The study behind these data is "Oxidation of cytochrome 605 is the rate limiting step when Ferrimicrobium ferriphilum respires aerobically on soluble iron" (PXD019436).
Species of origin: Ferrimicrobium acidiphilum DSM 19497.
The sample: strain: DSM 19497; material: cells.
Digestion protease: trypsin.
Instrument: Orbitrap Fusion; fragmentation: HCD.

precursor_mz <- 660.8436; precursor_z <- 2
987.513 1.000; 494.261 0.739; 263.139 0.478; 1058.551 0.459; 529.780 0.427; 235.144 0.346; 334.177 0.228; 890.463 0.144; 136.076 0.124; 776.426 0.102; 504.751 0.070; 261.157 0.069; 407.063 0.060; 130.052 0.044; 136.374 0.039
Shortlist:
1) VYAPNSTDVINK (very likely)
Bonds covered: 5 of 11; Taxon: Ferrimicrobium acidiphilum; Precursor neutral mass: 1319.673 Da; Cleavage: one end was not made by the enzyme; Order taken from the database: V1-Y2, S6-I10, N11-K12
Assigned peaks: {"136.076": "Imm-Y", "235.144": "a2", "261.157": "y2", "263.139": "b2", "334.177": "b3", "494.261": "y9(2+)", "529.780": "y10(2+)", "776.426": "y7", "890.463": "y8", "987.513": "y9", "1058.551": "y10"}